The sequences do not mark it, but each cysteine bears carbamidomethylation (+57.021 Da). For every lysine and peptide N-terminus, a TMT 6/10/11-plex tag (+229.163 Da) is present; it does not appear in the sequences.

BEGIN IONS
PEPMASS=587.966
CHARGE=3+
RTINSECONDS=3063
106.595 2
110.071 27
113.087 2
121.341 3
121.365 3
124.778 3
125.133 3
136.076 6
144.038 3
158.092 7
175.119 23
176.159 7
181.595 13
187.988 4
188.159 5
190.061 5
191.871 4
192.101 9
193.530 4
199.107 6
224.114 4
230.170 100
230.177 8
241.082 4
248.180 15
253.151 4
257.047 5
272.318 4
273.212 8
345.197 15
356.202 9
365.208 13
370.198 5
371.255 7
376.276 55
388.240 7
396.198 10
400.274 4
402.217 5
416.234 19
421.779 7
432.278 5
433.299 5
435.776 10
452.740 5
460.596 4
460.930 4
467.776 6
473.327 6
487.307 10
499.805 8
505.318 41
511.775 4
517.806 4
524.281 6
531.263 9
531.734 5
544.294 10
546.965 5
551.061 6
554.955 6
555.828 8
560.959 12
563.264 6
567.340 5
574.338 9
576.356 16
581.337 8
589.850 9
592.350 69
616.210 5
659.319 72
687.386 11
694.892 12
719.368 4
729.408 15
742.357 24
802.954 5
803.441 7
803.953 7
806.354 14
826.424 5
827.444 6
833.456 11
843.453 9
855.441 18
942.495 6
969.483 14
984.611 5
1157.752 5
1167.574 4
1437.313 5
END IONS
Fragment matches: 376.276: y1; 505.318: y2; 592.350: y3; 729.408: y4; 365.208: y4++; 843.453: y5; 345.197: b1; 416.234: b2; 544.294: b3; 659.319: b4; 806.354: b5; 487.307: y2-H2O; 574.338: y3-H2O; 356.202: y4-H2O++; 826.424: y5-NH3; 742.357: b5-CH4SO; 855.441: b6-CH4SO; 969.483: b7-CH4SO; 388.240: a2; 110.071: imm H; 230.170: whole tag
Candidates, best first:
#1 DAQDM[Oxidation]LNHSEK, 99%
Modified residues: oxidation on M5
Molecular formula: C67[13C]8H122N18[15N]2O26S
Theoretical neutral mass: 1760.8769 Da
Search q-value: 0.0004
Precursor neutral mass: 1760.876 Da
Order taken from the database: none

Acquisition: The sample under study is from Sus scrofa domesticus. Sample conditions: material: lung tissue; tmt mix: control and hydrogen sulfide inhalation lung samples; fraction: fraction 4. Cleaved with trypsin. Spectra were acquired by HCD fragmentation; the instrument was Orbitrap Fusion Lumos.